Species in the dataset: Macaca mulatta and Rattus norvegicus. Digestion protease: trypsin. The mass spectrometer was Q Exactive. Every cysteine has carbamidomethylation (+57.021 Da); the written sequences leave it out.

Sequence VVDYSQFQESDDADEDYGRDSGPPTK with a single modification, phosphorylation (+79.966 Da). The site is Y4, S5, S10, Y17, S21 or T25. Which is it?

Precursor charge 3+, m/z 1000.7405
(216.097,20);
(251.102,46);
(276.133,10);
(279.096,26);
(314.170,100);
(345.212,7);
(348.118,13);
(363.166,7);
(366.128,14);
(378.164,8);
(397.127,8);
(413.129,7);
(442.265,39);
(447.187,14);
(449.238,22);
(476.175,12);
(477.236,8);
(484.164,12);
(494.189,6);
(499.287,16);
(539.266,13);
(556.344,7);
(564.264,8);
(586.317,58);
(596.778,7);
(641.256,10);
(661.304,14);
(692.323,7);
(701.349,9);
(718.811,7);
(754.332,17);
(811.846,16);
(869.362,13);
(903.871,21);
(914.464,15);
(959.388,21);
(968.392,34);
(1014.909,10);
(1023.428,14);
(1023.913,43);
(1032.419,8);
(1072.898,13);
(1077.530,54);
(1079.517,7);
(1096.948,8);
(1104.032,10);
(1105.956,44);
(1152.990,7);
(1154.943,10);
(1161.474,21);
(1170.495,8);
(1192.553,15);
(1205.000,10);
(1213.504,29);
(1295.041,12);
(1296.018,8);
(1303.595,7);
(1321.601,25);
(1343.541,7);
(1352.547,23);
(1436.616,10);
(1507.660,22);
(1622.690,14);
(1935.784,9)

A modification at S10 accounts for b(5) at 564.264, b(6) at 692.323 and y(20) 2+ at 1154.943, whereas one at S5 does not. Modification at S10 explains b(4) at 477.236, b(5) at 564.264 and y(20) 2+ at 1154.943; modification at Y4 does not. y(10) at 1077.530, y(12) at 1321.601 and y(14) at 1507.660: consistent with S10, not with Y17. The modification is placed on S10, which gives VVDYSQFQES[+79.9663]DDADEDYGRDSGPPTK.

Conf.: near certain, 99%
Identified fragments: b(3) (314.170); y(6) (586.317); y(10) (1077.530); internal YS (251.102); y(20)-H3PO4 2+ (1105.956); y(4) (442.265); y(18)-H3PO4 2+ (968.392); y(22)-H3PO4 2+ (1213.504); internal DY (279.096); y(12) (1321.601); y(24)-H3PO4 2+ (1352.547); a(4) (449.238); y(14) (1507.660); y(17)-H3PO4 2+ (903.871); internal SQ (216.097); y(14) 2+ (754.332); y(5) (499.287); y(15) 2+ (811.846); y(9) (914.464); y(11) (1192.553); y(15) (1622.690); internal DYS (366.128); y(12) 2+ (661.304); y(19)-NH3 2+ (1072.898); y(16) 2+ (869.362); y(10) 2+ (539.266); internal DYS-H2O (348.118); y(23)-H3PO4 2+ (1295.041); internal QF (276.133); y(20) 2+ (1154.943); y(13) (1436.616); y(18)-H3PO4 (1935.784); y(7) (701.349); internal VDY (378.164); b(4) (477.236); b(5) (564.264); y(19)-H3PO4 2+ (1032.419); y(13) 2+ (718.811); internal SQF (363.166); y(3) (345.212); b(6) (692.323); y(12)-H2O (1303.595); y(11) 2+ (596.778); internal DYSQ (494.189)